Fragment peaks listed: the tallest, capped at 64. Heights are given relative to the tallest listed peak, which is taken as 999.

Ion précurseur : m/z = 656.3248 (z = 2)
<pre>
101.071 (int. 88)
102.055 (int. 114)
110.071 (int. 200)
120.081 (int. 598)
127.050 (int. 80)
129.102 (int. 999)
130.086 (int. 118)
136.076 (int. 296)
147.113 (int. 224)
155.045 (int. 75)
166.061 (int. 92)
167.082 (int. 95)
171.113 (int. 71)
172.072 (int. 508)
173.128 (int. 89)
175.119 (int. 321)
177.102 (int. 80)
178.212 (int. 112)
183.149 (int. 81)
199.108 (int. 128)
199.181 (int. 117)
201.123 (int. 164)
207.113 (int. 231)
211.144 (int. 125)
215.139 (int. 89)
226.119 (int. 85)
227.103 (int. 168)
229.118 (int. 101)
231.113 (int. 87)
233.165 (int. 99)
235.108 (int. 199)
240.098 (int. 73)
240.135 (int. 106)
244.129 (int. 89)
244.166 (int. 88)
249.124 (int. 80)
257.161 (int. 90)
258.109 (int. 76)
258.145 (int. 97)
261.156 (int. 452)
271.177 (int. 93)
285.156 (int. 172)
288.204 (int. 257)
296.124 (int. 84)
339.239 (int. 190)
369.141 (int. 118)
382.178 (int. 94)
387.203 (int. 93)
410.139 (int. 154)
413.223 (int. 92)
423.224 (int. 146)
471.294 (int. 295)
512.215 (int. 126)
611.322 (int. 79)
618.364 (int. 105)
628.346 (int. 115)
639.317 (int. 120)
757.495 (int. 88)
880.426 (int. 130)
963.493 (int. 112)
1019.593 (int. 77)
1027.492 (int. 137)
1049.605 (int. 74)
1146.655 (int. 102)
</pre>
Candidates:
- GNLFM[Oxidation]DFPIKN, probability 0.99
Calculated mass: 1310.6329 Da
Precursor mass error: +1.6 ppm
Explained intensity: 31%
Bond coverage: 6 of 10
Neutral mass: 1310.635 Da
Residues the ladder does not order: G1-N2, M5-D6, P8-I9, K10-N11
Labelled peaks:
imm. F: 120.08
b2-NH3: 155.05
b2: 172.07
y2-NH3: 244.13
a3: 257.16
y2: 261.16
b3: 285.16
int. PIK: 339.24
int. FM[Oxidation]D: 410.14
y4: 471.29
y5: 618.36
y7: 880.43
y8-CH4SO: 963.49
y8: 1027.49

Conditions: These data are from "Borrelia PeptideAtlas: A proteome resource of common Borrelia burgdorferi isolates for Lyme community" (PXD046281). The sample was prepared from Borreliella burgdorferi. The sample: run type: fraction series; strain: B31-5A4; extract: total proteome, high pH reversed-phase fractionation; fraction: fraction 10.